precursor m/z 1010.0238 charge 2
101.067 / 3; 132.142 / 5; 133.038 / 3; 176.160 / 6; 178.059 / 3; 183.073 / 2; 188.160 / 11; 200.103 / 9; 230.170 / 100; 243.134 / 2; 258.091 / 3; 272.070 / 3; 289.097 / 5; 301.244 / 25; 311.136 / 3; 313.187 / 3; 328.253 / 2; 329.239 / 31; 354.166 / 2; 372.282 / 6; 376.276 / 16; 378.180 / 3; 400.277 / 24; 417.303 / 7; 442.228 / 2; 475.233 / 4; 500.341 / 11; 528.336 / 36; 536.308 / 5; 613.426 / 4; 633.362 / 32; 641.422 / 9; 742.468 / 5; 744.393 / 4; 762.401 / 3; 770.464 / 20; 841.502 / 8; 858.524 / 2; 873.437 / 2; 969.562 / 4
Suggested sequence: (tmt)-VAQLEAQC(cam)QEPC(cam)K(tmt) 99%
Modifications: a TMT 6/10/11-plex tag on the N-terminus, carbamidomethylation on C8, carbamidomethylation on C12 and a TMT 6/10/11-plex tag on K13 | Chemical formula: C79[13C]8H145N21[15N]2O27S2 | Calculated mass: 2018.0331 Da | Share of listed intensity explained: 86% | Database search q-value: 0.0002
Assigned peaks:
101.067 / 3 = ?; 132.142 / 5 = ?; 133.038 / 3 = ?; 176.160 / 6 = ?; 178.059 / 3 = ?; 183.073 / 2 = ?; 188.160 / 11 = ?; 200.103 / 9 = AQ internal; 230.170 / 100 = tag ion; 243.134 / 2 = LE internal; 258.091 / 3 = PC(cam) internal; 272.070 / 3 = ?; 289.097 / 5 = QC(cam) internal; 301.244 / 25 = a1; 311.136 / 3 = ?; 313.187 / 3 = AQL internal; 328.253 / 2 = ?; 329.239 / 31 = b1; 354.166 / 2 = ?; 372.282 / 6 = a2; 376.276 / 16 = y1; 378.180 / 3 = ?; 400.277 / 24 = b2; 417.303 / 7 = ?; 442.228 / 2 = AQLE internal; 475.233 / 4 = ?; 500.341 / 11 = a3; 528.336 / 36 = b3; 536.308 / 5 = y2; 613.426 / 4 = a4; 633.362 / 32 = y3; 641.422 / 9 = b4; 742.468 / 5 = a5; 744.393 / 4 = y4-H2O; 762.401 / 3 = y4; 770.464 / 20 = b5; 841.502 / 8 = b6; 858.524 / 2 = ?; 873.437 / 2 = y5-NH3; 969.562 / 4 = b7

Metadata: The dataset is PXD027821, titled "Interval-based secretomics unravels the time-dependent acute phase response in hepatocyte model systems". Organism(s): Homo sapiens. Experimental condition: material: secretome (cell culture supernatant). Proteins were digested with trypsin. Note that the instrument was Q Exactive.